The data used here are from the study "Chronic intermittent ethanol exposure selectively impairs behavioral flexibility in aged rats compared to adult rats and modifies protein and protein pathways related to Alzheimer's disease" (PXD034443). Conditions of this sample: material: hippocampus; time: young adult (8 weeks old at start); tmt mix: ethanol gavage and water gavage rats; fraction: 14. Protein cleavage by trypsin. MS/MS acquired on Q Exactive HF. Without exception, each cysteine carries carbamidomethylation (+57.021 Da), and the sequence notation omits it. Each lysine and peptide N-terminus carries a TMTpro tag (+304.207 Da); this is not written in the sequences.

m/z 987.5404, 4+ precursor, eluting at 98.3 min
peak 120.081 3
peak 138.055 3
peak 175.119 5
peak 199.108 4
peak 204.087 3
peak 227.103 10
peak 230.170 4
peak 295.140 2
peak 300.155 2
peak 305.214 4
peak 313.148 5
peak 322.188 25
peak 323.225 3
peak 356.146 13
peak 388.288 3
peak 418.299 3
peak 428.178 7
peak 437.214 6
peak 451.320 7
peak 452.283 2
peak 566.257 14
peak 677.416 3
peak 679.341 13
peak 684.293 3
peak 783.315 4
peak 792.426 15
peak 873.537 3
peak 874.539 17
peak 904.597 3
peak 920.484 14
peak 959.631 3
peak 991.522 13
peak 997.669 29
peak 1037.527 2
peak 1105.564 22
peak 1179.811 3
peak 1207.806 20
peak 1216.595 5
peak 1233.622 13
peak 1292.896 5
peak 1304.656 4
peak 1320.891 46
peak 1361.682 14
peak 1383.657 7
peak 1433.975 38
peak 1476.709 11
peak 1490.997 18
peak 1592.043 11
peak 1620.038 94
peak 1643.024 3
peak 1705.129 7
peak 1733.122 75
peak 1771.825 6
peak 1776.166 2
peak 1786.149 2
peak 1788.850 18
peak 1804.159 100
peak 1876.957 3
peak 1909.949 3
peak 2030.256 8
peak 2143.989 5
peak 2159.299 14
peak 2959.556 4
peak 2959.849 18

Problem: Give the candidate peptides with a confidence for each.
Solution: FLKPLLIGELAPEEPSQDGAQNAQLIEDFR, probability 0.99

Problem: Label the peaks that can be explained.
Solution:
- 120.08: F immonium
- 175.12: y1
- 199.11: int. PE-CO
- 227.10: int. PE
- 300.16: int. IGE
- 305.21: cleaved tag
- 322.19: y2
- 356.15: int. PEE
- 428.18: int. PSQD
- 437.21: y3
- 452.28: b1
- 566.26: y4
- 679.34: y5
- 792.43: y6
- 920.48: y7
- 991.52: y8
- 997.67: b3
- 1105.56: y9
- 1179.81: a5
- 1207.81: b5
- 1216.60: y10-NH3
- 1233.62: y10
- 1292.90: a6
- 1304.66: y11
- 1320.89: b6
- 1361.68: y12
- 1433.98: b7
- 1476.71: y13
- 1491.00: b8
- 1592.04: a9
- 1620.04: b9
- 1705.13: a10
- 1733.12: b10
- 1771.83: y16-NH3
- 1776.17: a11
- 1786.15: b11-H2O
- 1788.85: y16
- 1804.16: b11
- 2030.26: b13
- 2143.99: y19
- 2159.30: b14

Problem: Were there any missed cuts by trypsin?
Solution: Zero missed sites.

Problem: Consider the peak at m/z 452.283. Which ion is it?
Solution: m/z: 452.283 | Ion: b1 | Description: the first residue (F), charge 1+